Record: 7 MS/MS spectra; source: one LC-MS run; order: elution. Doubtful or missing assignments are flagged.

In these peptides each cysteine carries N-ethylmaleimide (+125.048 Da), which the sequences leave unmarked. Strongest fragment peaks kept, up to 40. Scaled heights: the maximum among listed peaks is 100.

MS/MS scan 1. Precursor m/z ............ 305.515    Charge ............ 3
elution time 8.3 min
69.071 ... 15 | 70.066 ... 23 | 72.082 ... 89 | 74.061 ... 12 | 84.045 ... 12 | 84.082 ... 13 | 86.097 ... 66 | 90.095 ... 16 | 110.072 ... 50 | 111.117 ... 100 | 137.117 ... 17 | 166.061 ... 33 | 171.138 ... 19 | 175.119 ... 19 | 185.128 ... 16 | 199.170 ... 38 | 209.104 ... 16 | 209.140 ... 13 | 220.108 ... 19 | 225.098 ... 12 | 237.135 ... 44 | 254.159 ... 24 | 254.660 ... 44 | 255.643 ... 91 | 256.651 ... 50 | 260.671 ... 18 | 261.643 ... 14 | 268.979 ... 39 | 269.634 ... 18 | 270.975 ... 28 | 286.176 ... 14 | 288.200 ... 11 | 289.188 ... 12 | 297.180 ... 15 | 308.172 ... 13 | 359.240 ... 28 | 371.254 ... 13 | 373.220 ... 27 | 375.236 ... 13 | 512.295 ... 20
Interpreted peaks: none made
Proposed peptide: no peptide assigned

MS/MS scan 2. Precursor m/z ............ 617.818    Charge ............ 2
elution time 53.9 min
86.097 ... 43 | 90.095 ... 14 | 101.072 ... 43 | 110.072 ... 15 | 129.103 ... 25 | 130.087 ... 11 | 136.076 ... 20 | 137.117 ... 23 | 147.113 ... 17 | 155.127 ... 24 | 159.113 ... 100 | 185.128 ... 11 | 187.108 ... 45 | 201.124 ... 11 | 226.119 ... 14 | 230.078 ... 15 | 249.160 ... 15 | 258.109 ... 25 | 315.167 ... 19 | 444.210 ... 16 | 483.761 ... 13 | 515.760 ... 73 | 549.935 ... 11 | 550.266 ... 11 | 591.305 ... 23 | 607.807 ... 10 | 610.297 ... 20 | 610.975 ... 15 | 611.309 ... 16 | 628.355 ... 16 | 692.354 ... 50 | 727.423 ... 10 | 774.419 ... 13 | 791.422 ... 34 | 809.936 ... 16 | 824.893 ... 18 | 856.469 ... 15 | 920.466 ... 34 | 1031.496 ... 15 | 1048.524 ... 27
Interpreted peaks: 155.127 y1, 591.305 y5, 692.354 y6, 791.422 y7, 920.466 y8, 1048.524 y9, 187.108 b2, 315.167 b3, 444.210 b4, 137.117 y1-H2O, 628.355 y6-CH4SO, 727.423 y7-CH4SO, 856.469 y8-CH4SO, 1031.496 y9-NH3, 515.760 y9-H2O^2, 159.113 a2, 201.124 internal VT, 258.109 internal QE, 101.072 imm Q
Proposed peptide: SVQEVTFM(+15.99)AAK(+8.01) (0.99)

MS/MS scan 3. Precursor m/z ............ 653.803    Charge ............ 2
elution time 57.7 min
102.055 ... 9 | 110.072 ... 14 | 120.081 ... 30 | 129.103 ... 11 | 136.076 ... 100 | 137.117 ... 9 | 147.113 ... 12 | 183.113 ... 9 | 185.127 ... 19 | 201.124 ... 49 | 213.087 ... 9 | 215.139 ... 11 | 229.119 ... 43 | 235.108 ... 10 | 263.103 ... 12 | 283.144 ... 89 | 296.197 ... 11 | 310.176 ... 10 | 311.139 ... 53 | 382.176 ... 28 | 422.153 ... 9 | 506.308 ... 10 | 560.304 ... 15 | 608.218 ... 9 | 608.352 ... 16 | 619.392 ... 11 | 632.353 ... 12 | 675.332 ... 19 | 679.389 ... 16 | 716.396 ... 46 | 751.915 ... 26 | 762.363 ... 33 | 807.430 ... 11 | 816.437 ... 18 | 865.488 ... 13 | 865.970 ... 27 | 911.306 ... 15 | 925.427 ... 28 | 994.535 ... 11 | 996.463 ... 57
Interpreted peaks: 147.113 y1, 560.304 y5, 675.332 y6, 762.363 y7, 925.427 y8, 996.463 y9, 311.139 b2, 382.176 b3, 129.103 y1-H2O, 283.144 a2, 201.124 internal EV-CO, 229.119 internal EV, 235.108 internal AY, 102.055 imm E, 120.081 imm F, 136.076 imm Y
Proposed peptide: YFAYSN(+0.98)GQEVK (0.98)

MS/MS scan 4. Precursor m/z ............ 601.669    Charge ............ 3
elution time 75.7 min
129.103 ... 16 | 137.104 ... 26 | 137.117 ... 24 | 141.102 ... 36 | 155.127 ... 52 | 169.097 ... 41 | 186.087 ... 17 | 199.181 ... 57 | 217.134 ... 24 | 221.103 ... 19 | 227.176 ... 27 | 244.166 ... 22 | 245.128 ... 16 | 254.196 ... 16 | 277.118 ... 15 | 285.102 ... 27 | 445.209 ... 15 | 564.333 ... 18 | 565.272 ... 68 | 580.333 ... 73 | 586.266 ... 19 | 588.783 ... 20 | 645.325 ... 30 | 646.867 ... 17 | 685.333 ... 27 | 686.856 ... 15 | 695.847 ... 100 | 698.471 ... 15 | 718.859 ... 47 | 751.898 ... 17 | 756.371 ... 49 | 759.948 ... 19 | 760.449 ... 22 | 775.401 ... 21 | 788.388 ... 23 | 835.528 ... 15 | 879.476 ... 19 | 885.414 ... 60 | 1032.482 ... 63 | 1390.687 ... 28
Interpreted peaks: 155.127 y1, 254.196 y2, 698.471 y6, 835.528 y7, 646.867 y13^2, 759.948 y15^2, 285.102 b2, 588.783 b12^2, 645.325 b13^2, 718.859 b14^2, 775.401 b15^2, 137.117 y1-H2O, 221.103 b2-CH4SO, 580.333 precursor-CH4SO^3, 760.449 y15^2 M+1
Proposed peptide: HM(+15.99)LLASGGGQHAIFLVK(+8.01) (0.99)

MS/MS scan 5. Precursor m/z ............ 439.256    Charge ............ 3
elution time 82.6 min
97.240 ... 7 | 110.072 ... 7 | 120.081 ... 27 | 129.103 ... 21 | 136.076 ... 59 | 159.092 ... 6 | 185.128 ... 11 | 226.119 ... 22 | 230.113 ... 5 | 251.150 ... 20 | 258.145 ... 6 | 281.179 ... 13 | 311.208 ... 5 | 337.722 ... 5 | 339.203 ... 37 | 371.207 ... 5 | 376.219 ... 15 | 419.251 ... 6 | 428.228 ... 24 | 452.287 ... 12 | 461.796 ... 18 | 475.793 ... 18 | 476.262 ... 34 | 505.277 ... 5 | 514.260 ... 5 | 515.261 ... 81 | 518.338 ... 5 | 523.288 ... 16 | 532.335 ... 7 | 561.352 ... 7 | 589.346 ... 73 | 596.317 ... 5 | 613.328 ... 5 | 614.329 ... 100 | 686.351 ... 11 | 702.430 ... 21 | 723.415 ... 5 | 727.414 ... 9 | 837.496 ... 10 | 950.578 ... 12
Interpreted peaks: 185.128 y1, 371.207 y2, 428.228 y3, 515.261 y4, 614.329 y5, 727.414 y6, 251.150 b2, 476.262 b4, 589.346 b5, 702.430 b6, 596.317 y5-H2O, 561.352 a5, 226.119 internal PQ, 339.203 internal PQI, 452.287 internal PQII, 110.072 imm H, 159.092 imm W
Proposed peptide: LHPQIIVSGWR(+10.01) (0.99)

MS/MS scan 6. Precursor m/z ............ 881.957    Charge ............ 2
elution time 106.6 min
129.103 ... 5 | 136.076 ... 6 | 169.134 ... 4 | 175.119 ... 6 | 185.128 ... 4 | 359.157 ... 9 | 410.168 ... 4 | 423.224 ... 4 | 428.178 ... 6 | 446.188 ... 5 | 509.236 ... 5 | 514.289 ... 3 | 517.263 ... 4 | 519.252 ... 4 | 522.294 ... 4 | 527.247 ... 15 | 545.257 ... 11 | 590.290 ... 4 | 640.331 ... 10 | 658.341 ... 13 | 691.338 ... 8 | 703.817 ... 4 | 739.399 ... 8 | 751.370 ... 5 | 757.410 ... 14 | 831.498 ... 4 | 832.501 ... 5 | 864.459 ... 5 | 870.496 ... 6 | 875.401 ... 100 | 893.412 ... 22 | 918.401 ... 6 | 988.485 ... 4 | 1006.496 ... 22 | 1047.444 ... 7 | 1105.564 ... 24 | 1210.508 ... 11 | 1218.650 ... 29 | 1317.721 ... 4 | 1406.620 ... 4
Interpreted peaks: 175.119 y1, 519.252 y4, 590.290 y5, 691.338 y6, 893.412 y7, 1006.496 y8, 1105.564 y9, 1218.650 y10, 1317.721 y11, 359.157 b4, 446.188 b5, 545.257 b6, 658.341 b7, 757.410 b8, 870.496 b9, 875.401 y7-H2O, 988.485 y8-H2O, 428.178 b5-H2O, 527.247 b6-H2O, 640.331 b7-H2O, 739.399 b8-H2O, 517.263 a6
Proposed peptide: SGVDSVIVLW(+15.99)TANTER (0.90)

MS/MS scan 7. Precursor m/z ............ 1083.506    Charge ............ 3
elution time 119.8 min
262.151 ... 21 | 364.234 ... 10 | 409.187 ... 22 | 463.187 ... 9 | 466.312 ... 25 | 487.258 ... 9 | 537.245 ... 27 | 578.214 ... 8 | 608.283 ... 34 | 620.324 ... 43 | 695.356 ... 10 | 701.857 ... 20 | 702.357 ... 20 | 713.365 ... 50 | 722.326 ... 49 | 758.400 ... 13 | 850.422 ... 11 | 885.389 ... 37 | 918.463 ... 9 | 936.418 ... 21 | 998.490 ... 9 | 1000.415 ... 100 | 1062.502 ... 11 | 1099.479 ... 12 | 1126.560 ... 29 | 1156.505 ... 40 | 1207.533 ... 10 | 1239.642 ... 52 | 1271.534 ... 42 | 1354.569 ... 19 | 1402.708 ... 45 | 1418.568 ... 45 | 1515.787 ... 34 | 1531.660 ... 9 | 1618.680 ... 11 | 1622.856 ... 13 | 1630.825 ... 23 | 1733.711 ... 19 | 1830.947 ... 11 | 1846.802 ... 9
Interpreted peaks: 262.151 y2, 1418.568 y12, 1531.660 y13, 1618.680 y14, 1733.711 y15, 1846.802 y16, 364.234 b3, 713.365 b6, 998.490 b9, 1126.560 b10, 1239.642 b11, 620.324 b11^2, 1402.708 b12, 701.857 b12^2, 1515.787 b13, 758.400 b13^2, 1630.825 b14, 1830.947 b16, 695.356 b6-H2O, 850.422 b15-H2O^2, 702.357 b12^2 M+1
Proposed peptide: HILTTM(+15.99)PSTQLYIDSLMDGVDYNAQM(+31.99)SR (0.25) / HILTTM(+15.99)PSTQLYIDSLM(+31.99)DGVDYNAQMSR (0.10)
These differ only in where the modification sits.

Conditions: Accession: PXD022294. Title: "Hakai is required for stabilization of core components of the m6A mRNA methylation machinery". The sample originates from Drosophila melanogaster. The sample: strain: S2R+; material: cells; silac mix: Hakai knockdown (heavy) vs lacZ control knockdown (light), forward. Proteins were cut into peptides with trypsin. The spectra come from Q Exactive Plus, and fragmentation was by HCD.